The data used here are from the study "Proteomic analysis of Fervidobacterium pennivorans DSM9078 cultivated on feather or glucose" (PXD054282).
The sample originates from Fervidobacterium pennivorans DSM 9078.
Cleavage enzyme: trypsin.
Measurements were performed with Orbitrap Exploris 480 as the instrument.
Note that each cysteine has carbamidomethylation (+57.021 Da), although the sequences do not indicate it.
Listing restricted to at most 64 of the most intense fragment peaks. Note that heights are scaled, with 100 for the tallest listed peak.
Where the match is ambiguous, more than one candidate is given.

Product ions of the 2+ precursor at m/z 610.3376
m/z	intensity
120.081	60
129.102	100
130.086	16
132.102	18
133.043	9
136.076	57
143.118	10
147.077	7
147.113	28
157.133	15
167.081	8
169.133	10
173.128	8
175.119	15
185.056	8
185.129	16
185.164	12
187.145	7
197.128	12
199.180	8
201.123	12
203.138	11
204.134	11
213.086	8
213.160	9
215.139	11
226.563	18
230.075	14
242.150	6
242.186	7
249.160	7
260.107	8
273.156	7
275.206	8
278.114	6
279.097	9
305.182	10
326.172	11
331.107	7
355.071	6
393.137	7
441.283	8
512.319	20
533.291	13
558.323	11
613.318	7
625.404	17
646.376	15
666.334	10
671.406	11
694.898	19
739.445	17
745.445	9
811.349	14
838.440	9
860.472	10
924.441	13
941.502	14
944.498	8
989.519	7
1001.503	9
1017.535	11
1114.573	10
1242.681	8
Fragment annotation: 132.10 -> y1, 136.08 -> Y immonium, 185.13 -> y2-18, 203.14 -> y2, 441.28 -> b5, 512.32 -> b6, 625.40 -> b7, 739.45 -> b8, 1017.54 -> b10
Peptide call: KAVAAAINYDAL
Probability correct: 95%
Modifications: none | Theoretical neutral mass: 1218.6608 Da | Precursor error: -0.2 ppm | Cleavages seen: 6 of 11 | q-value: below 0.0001 | Peptide ends: one end was not made by the enzyme